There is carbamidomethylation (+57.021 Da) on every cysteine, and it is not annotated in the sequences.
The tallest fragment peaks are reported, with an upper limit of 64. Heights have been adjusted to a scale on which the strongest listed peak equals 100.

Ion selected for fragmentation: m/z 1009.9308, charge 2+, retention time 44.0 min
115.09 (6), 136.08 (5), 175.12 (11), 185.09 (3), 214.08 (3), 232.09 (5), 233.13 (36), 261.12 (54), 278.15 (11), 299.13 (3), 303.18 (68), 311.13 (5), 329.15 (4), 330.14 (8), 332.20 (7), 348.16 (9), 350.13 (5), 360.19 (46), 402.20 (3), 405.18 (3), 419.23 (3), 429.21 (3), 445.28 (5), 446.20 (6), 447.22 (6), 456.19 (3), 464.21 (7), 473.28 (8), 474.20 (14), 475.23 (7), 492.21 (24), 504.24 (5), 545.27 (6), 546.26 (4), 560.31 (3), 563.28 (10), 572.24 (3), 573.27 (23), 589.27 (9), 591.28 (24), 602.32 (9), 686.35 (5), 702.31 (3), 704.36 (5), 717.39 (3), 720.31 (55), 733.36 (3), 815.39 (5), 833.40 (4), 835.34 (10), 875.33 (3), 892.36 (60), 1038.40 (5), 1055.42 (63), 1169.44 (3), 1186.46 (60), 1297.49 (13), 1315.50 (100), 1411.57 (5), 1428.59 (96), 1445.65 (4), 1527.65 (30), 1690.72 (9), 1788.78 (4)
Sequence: SGSPYVIEMYGDMNGDGAR
Estimated confidence: 99%
Calculated mass: 2017.8510 Da | Precursor mass error: -1.9 ppm | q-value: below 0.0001 | Observed mass: 2017.847 Da | Order taken from the database: S1-S3, G15-D16, G17-A18
Peak identities: y1 175.12, y3 303.18, y5 475.23, y6 589.27, y7 720.31, y8 835.34, y9 892.36, y10 1055.42, y11 1186.46, y12 1315.50, y13 1428.59, y14 1527.65, y15 1690.72, b3 232.09, b4 329.15, b5 492.21, b6 591.28, b7 704.36, b8 833.40, y6-17 572.24, y9-17 875.33, y10-17 1038.40, y11-17 1169.44, y12-18 1297.49, y13-17 1411.57, b3-18 214.08, b4-18 311.13, b5-18 474.20, b6-18 573.27, b7-18 686.35, b8-18 815.39, a5 464.21, a6 563.28, internal-SP 185.09, internal-PY-28 233.13, internal-PY 261.12, internal-SPY-18 330.14, internal-SPY 348.16, internal-PYV 360.19, internal-GSPY 405.18, internal-SPYV 447.22, internal-PYVI 473.28, internal-PYVIE 602.32, internal-PYVIEM 733.36, imm Y 136.08

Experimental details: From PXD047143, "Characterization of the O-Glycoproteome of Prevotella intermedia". The sample analysed here came from Prevotella intermedia ATCC 25611 = DSM 20706. Recorded for this sample: strain: ATCC 25611. The digesting enzyme was trypsin. Instrument for these spectra: Orbitrap Fusion Lumos.